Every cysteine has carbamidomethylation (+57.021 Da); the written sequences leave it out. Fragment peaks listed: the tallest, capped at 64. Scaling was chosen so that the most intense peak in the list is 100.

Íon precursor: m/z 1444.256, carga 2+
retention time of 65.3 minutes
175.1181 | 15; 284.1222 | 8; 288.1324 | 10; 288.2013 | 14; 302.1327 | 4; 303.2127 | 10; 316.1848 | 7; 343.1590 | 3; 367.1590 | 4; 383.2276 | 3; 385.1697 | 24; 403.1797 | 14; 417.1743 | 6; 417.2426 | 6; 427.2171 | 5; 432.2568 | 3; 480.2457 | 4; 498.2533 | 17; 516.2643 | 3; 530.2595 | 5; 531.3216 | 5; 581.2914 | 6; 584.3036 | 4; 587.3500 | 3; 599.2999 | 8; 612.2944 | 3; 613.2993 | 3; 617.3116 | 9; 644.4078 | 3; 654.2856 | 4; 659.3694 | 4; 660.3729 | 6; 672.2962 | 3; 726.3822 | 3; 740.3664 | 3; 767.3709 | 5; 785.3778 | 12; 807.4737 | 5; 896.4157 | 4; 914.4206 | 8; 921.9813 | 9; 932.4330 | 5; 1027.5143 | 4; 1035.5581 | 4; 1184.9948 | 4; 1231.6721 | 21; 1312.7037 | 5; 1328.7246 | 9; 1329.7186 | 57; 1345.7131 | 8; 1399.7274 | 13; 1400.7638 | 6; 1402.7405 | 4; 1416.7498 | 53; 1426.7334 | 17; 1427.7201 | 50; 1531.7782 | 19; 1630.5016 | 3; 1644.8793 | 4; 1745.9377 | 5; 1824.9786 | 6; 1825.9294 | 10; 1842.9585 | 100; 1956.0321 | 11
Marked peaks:
175.1181 → y1+
303.2127 → y2+
432.2568 → y3+
531.3216 → y4+
644.4078 → y5+
807.4737 → y6+
1035.5581 → y8+
1231.6721 → y10+
1416.7498 → y13+
1531.7782 → y14+
1644.8793 → y15+
1842.9585 → y17+
921.9813 → y17++
1956.0321 → y18+
302.1327 → b3+
403.1797 → b4+
516.2643 → b5+
617.3116 → b6+
932.4330 → b8+
1399.7274 → y13-NH3+
1825.9294 → y17-NH3+
284.1222 → b3-H2O+
385.1697 → b4-H2O+
498.2533 → b5-H2O+
599.2999 → b6-H2O+
785.3778 → b7-H2O+
914.4206 → b8-H2O+
1027.5143 → b9-H2O+
288.1324 → internal TW
316.1848 → internal TIT
343.1590 → internal IDGG
417.1743 → internal TWE
427.2171 → internal PTID
530.2595 → internal ITWE
Likeliest peptide: DSVTITWEIPTIDGGAPVNNYIVEKR
Probability: 0.99
Other contenders: none close
Modifications: none
Molecular formula: C129H203N33O42
Matched intensity: 63%
Observed mass: 2886.497 Da

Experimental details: Sample origin: Homo sapiens. The sample: clinical group: histologically normal; time: fetal; material: heart; extract: basic reversed-phase peptide fractionation; method: basic reversed-phase fractionation, LTQ Orbitrap Elite; fraction: 29. The proteins had been digested by trypsin. These are HCD spectra.